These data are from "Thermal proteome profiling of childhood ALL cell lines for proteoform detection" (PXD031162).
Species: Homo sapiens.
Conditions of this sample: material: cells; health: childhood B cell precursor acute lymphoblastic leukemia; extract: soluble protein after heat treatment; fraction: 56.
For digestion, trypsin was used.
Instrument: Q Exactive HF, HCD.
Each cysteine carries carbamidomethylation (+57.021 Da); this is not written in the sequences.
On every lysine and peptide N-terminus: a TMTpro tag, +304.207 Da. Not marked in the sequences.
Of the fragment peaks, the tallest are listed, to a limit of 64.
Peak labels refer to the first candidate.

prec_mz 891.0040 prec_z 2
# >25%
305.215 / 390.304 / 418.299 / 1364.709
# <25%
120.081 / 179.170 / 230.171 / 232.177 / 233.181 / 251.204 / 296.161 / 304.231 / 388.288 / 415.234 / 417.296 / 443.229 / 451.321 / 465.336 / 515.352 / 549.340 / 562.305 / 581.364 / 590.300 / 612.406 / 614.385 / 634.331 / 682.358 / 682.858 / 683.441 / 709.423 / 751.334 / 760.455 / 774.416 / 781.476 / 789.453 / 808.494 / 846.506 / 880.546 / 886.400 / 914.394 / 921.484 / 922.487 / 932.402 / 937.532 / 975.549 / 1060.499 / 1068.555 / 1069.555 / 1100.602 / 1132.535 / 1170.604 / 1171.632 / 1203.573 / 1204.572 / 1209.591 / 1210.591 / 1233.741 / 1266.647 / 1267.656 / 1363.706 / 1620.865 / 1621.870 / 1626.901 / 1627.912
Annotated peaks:
451.321: y1
614.385: y2
774.416: y3
921.484: y4
1068.555: y5
1266.647: y7
1363.706: y8
682.358: y8²⁺
418.299: b1
515.352: b2
612.406: b3
390.304: a1
296.161: internal PPT
443.229: internal PPTF
590.300: internal PPTFF
120.081: imm F
305.215: cleaved tag
922.487: y4+i
What it could be:
  LPPTFFCYK [99%]
Modified residues: only the fixed ones
Elemental formula: C74[13C]14H131N13[15N]4O19S
Precursor error: +3.1 ppm
Cleavages seen: 8 of 8
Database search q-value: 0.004
Source protein: E3 SUMO-protein ligase RanBP2 (RANBP2, P49792)
Measured neutral mass: 1779.993 Da